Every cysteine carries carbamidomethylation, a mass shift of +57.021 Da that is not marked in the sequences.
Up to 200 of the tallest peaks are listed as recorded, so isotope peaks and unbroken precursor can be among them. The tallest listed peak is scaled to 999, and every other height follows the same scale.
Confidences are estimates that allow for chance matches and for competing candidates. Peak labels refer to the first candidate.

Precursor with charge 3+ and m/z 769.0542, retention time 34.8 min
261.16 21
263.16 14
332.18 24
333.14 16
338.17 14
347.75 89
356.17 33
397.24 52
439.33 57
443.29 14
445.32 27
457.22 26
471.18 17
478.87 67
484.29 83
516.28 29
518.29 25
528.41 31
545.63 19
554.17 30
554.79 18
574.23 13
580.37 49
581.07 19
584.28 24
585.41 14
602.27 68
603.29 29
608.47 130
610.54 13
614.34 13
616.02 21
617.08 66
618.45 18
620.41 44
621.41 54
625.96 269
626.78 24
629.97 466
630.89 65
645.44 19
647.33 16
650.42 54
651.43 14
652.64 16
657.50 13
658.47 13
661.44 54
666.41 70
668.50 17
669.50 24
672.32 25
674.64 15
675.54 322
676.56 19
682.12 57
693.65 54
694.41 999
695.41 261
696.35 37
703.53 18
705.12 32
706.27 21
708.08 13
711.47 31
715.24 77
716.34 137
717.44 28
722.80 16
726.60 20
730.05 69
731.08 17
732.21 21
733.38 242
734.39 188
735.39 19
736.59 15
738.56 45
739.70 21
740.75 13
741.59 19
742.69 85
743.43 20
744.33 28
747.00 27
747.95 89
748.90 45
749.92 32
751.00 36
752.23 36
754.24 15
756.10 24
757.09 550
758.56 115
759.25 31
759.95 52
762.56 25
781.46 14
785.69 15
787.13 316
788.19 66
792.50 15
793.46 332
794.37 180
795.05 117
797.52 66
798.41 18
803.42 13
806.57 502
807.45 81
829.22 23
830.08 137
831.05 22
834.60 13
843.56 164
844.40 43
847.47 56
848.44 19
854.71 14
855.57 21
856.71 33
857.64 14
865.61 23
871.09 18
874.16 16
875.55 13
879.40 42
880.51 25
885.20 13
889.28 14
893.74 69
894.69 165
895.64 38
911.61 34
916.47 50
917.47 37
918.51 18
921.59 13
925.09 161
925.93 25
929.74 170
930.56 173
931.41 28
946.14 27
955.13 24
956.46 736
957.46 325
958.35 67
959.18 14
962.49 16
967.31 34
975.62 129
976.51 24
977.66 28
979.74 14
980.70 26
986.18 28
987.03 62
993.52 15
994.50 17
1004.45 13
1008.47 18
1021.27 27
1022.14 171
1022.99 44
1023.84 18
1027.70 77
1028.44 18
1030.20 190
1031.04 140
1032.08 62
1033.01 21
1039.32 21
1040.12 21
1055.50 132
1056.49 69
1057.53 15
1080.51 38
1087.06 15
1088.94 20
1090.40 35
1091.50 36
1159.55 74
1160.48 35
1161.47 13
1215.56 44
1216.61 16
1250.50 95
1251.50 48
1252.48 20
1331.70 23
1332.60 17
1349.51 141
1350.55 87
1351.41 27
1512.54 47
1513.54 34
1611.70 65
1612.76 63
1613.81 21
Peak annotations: 484.29 is y(4) | 694.41 is y(6) +PI | 347.75 is y(6)++ | 793.46 is y(7) +V | 956.46 is y(8) +Y | 1055.50 is y(9) +V | 528.41 is y(9)++ | 1215.56 is y(10) +C | 608.47 is y(10)++ | 672.32 is y(11)++ +Q | 787.13 is y(13)++ +ND | 843.56 is y(14)++ +I | 925.09 is y(15)++ +Y | 975.62 is y(16)++ +T | 356.17 is b(3) +EIL | 457.22 is b(4) +T | 733.38 is b(6) +YI | 847.47 is b(7) +N | 1250.50 is b(10) +DQC | 625.96 is b(10)++ | 1349.51 is b(11) +V | 675.54 is b(11)++ | 757.09 is b(12)++ +Y | 1611.70 is b(13) +V | 806.57 is b(13)++ | 602.27 is b(5)-H2O | 716.34 is b(6)-NH3 | 747.95 is b(12)-H2O++ | 603.29 is b(5)-H2O isotope | 695.41 is y(6) isotope | 717.44 is b(6)-NH3 isotope | 794.37 is y(7) isotope | 848.44 is b(7) isotope | 957.46 is y(8) isotope | 1056.49 is y(9) isotope | 1216.61 is y(10) isotope | 1251.50 is b(10) isotope | 1350.55 is b(11) isotope | 1612.76 is b(13) isotope
Candidate peptides:
- EILTYINDQCVYVPISYSK, very strong, 99%
Modified residues: only the fixed ones; Calculated mass: 2304.1348 Da; Error: +2.6 ppm; Explained intensity: 52%; Bonds covered: 12 of 18; Order not fixed by the main ion series: E1-L3, P14-I15, S16-K19

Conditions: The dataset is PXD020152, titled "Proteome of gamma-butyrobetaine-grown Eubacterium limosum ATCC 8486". Organism: Eubacterium limosum. Sample conditions: strain: ATCC 8486; genome: CP019962.1; material: cells; treatment: gamma-butyrobetaine as growth substrate; dose: 50 mM; medium: defined anaerobic low salt medium. Enzyme used for proteolysis: trypsin. Mass spectrometer: Orbitrap Fusion. MS2 resolution: low (0.5 m/z tolerance).